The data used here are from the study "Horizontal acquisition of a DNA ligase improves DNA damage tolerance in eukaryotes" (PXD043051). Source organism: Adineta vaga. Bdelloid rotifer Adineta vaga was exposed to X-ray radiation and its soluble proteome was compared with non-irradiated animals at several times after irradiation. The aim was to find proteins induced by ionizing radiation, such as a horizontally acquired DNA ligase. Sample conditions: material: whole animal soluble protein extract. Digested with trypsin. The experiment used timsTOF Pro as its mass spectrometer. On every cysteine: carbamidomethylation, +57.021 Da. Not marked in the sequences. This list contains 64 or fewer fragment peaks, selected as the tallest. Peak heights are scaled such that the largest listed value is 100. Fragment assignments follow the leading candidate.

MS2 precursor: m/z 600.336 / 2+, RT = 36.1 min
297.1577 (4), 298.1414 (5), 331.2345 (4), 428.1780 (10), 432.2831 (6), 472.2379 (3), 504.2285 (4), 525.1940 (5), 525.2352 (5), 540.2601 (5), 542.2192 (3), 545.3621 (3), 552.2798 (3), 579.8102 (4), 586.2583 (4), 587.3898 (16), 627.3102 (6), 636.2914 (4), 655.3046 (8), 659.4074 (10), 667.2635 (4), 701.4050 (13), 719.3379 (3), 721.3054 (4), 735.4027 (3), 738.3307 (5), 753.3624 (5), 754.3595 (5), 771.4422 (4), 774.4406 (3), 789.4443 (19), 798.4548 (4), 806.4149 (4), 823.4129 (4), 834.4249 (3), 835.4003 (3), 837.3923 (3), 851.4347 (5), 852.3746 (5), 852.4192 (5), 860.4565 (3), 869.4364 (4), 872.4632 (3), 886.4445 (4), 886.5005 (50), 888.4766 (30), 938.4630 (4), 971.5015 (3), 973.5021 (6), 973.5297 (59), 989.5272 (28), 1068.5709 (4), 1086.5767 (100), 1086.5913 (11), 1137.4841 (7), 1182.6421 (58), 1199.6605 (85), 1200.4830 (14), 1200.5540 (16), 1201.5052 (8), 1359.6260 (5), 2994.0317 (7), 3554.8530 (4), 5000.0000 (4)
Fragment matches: 331.2345 [y3], 428.1780 [int(PTND)], 432.2831 [y4], 542.2192 [int(PTNDN)], 545.3621 [y5], 627.3102 [a6], 655.3046 [b6], 659.4074 [y6], 774.4406 [y7], 851.4347 [b8-H2O], 852.4192 [b8-NH3], 869.4364 [b8], 888.4766 [y8], 989.5272 [y9], 1068.5709 [y10-H2O], 1086.5767 [y10], 1199.6605 [parent]
ID: LPTNDNITLAK (0.99)
Mods: none | Formula: C52H90N14O18 | Calculated mass: 1198.6558 Da | Bond coverage: 8 of 10 | Residues the ladder does not order: L9-K11